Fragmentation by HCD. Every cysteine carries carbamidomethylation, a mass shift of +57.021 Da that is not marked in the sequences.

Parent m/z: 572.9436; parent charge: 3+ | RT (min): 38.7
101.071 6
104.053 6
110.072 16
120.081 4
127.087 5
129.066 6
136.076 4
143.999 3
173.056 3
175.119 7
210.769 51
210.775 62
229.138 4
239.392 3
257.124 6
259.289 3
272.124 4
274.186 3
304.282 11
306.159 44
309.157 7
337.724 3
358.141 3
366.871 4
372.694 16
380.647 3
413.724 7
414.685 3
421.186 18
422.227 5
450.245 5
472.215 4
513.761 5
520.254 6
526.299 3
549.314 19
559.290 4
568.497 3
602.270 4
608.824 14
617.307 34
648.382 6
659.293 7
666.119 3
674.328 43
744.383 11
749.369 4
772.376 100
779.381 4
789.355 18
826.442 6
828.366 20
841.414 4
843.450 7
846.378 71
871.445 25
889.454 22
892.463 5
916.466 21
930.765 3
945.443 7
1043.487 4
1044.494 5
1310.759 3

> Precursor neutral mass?
(m/z − 1.00728) × 3 = 1715.809 Da.

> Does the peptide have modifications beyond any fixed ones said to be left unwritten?
No modifications to list.

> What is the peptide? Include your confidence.
AMGRGEGLVGDGPVDMR
Estimated confidence: very strong

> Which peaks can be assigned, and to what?
772.38 b8, 846.38 y8, 306.16 y2, 674.33 y6, 617.31 y5, 871.45 b9, 828.37 y8-H2O, 421.19 y3, 789.36 y7, 744.38 a8, 309.16 y5++, 945.44 y9, 843.45 a9, 175.12 y1, 659.29 b7, 104.05 Imm-M, 520.25 y4, 1044.49 b11 iso1, 1043.49 b11, 272.12 internal VGD, 602.27 b6, 414.69 y8-H2O++, 173.06 internal GD

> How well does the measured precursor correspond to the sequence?
Against the calculated m/z of 572.9434, the error is +0.4 ppm.

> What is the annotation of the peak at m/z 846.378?
The annotation at m/z 846.378 is y8, which stands for the last 8 residues (GDGPVDMR), charge 1+.